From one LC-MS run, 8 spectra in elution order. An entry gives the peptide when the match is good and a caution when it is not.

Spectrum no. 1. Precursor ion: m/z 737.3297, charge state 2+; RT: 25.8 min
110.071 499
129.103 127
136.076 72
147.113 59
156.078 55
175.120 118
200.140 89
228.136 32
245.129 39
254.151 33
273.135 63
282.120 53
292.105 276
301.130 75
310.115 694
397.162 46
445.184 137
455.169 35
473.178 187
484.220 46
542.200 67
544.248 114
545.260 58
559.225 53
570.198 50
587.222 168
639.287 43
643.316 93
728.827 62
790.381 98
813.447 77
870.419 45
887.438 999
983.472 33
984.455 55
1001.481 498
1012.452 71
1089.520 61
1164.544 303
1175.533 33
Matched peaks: 175.120 is y1, 544.248 is y6, 643.316 is y7, 790.381 is y8, 887.438 is y9, 1001.481 is y10, 1164.544 is y11, 310.115 is b3, 473.178 is b4, 587.222 is b5, 870.419 is y9-NH3, 983.472 is y10-H2O, 984.455 is y10-NH3, 292.105 is b3-H2O, 455.169 is b4-H2O, 570.198 is b5-NH3, 282.120 is a3, 445.184 is a4, 559.225 is a5, 245.129 is int. PF, 273.135 is int. HY-CO, 301.130 is int. HY, 110.071 is Imm-H, 136.076 is Imm-Y
Peptide candidates: {"GDHYNPFVAD(-h2o)GGSR": "55%", "GDHYNPFVADGGS(-h2o)R": "30%"}
The site of the modification is ambiguous.

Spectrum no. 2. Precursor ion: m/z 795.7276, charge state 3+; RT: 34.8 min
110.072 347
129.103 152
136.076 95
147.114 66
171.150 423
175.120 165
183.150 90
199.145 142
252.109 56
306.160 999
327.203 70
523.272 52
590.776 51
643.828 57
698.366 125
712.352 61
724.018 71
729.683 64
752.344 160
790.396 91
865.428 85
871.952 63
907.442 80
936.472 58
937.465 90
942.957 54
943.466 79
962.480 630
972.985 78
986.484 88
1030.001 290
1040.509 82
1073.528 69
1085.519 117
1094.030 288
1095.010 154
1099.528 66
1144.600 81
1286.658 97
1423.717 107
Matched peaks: no assignments
Peptide candidates: none found

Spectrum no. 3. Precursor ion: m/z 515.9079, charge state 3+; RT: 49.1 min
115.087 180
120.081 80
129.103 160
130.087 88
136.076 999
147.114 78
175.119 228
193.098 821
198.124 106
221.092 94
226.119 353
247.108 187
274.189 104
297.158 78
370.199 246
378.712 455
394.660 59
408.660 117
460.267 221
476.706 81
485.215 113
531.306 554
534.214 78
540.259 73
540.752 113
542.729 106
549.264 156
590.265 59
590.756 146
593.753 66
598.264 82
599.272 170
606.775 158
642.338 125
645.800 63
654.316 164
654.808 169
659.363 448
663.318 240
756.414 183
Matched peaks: 147.114 is y1, 549.264 is y9(2+), 606.775 is y10(2+), 663.318 is y11(2+), 221.092 is b2, 129.103 is y1-H2O, 130.087 is y1-NH3, 540.259 is y9-H2O(2+), 540.752 is y9-NH3(2+), 598.264 is y10-NH3(2+), 654.316 is y11-H2O(2+), 654.808 is y11-NH3(2+), 193.098 is a2, 136.076 is Imm-Y
Peptide candidates: {"GYLDSLEIEQVNK plus a calcium ion in place of two protons (+37.947 Da), site not determined": "40%"}

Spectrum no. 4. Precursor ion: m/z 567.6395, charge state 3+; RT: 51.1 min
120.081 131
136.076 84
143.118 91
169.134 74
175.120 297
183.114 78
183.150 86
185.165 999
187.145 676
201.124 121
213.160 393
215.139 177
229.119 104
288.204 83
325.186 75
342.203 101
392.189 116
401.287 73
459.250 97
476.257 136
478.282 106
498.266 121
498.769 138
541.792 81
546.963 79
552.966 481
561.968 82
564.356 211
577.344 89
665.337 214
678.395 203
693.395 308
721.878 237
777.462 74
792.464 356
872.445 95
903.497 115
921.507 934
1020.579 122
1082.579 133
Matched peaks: 175.120 is y1, 478.282 is y4, 577.344 is y5, 678.395 is y6, 777.462 is y7, 215.139 is b2, 187.145 is a2, 561.968 is parent-NH3(3+), 120.081 is Imm-F
Peptide candidates: {"TLLFGEKPVTVFGVR, carrying a calcium ion in place of two protons (+37.947 Da) at an undetermined site": "40%"}

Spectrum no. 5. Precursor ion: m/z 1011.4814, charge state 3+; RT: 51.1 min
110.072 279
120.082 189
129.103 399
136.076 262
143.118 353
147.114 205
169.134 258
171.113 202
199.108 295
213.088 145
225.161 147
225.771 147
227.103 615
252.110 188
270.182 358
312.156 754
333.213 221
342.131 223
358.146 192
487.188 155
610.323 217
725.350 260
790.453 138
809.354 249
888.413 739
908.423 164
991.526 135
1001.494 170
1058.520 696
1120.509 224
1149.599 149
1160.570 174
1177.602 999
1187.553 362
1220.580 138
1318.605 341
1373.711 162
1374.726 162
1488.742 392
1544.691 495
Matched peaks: 147.114 is y1, 333.213 is y3, 610.323 is y5, 725.350 is y6, 888.413 is y7, 1001.494 is y8, 1058.520 is y9, 1187.553 is y10, 1318.605 is y11, 1544.691 is y13, 171.113 is b2, 270.182 is b3, 790.453 is b8, 991.526 is b10, 1177.602 is b12, 1373.711 is b14, 1488.742 is b15, 129.103 is y1-H2O, 1160.570 is b12-NH3, 143.118 is a2, 1149.599 is a12, 199.108 is int. EP-CO, 213.088 is int. DP, 227.103 is int. EP, 252.110 is int. NH, 312.156 is int. PVD, 342.131 is int. DPE, 358.146 is int. PEM, 487.188 is int. PEME, 110.072 is Imm-H, 136.076 is Imm-Y, 1374.726 is b14 13C
Peptide candidates: {"GLVVGLNHNSGEPVDPEMEGIYDNYSVK": "75%"}

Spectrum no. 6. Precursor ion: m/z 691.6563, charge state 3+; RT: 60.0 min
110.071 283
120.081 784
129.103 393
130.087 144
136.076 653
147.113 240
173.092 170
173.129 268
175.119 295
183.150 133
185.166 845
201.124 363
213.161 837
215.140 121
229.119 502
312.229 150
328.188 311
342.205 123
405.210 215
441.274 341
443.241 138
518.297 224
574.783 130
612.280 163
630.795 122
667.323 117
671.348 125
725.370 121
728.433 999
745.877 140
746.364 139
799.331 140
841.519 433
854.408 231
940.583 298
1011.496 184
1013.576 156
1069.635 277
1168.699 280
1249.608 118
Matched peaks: no assignments
Peptide candidates: unassigned

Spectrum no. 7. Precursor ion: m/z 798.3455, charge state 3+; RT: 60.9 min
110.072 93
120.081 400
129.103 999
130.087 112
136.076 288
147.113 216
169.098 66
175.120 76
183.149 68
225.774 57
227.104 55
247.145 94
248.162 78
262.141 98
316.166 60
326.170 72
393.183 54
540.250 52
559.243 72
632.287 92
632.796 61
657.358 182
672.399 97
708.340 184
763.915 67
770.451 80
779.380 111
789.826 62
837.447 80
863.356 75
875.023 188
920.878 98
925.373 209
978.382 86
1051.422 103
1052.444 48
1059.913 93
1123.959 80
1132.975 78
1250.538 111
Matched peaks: 147.113 is y1, 262.141 is y2, 393.183 is y3, 540.250 is y4, 708.340 is y6, 779.380 is y7, 1051.422 is y18(2+), 1132.975 is y19(2+), 1123.959 is b19(2+), 129.103 is y1-H2O, 130.087 is y1-NH3, 316.166 is int. PAF, 120.081 is Imm-F, 136.076 is Imm-Y
Peptide candidates: {"KYDFDNTMDGLYIAPAFMDK with a potassium ion in place of a proton (+37.956 Da) (unlocalised)": "40%"}

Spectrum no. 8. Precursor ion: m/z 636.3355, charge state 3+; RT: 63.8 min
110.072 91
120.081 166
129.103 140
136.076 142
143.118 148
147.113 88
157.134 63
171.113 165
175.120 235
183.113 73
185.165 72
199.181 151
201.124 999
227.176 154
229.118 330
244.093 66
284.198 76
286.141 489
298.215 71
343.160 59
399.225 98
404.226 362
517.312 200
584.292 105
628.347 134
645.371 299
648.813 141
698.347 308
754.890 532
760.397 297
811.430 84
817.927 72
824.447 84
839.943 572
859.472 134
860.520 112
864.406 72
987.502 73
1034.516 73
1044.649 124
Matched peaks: 175.120 is y1, 404.226 is y4, 517.312 is y5, 645.371 is y6, 760.397 is y7, 859.472 is y8, 648.813 is y12(2+), 698.347 is y13(2+), 754.890 is y14(2+), 811.430 is y15(2+), 839.943 is y16(2+), 229.118 is b2, 286.141 is b3, 399.225 is b4, 628.347 is y6-NH3, 201.124 is a2, 143.118 is int. LG-CO, 171.113 is int. LG, 199.181 is int. LL-CO, 227.176 is int. LL, 244.093 is int. DQ, 284.198 is int. LGL, 343.160 is int. VDQ
Peptide candidates: {"DLGLLVENATVDQLGTAR with a sodium ion in place of a proton (+21.982 Da); the site is not settled": "90%"}

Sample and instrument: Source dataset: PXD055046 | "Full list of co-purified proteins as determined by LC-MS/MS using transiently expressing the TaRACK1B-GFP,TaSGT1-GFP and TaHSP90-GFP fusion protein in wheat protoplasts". Sample: Triticum aestivum. GFP-tagged wheat proteins TaRACK1B, TaSGT1 and TaHSP90 were transiently expressed in wheat protoplasts and immunoprecipitated to identify their co-purifying interacting proteins by LC-MS/MS. Each run holds the pull-down of one bait protein. Protease used: trypsin. Tandem mass spectra were obtained by HCD.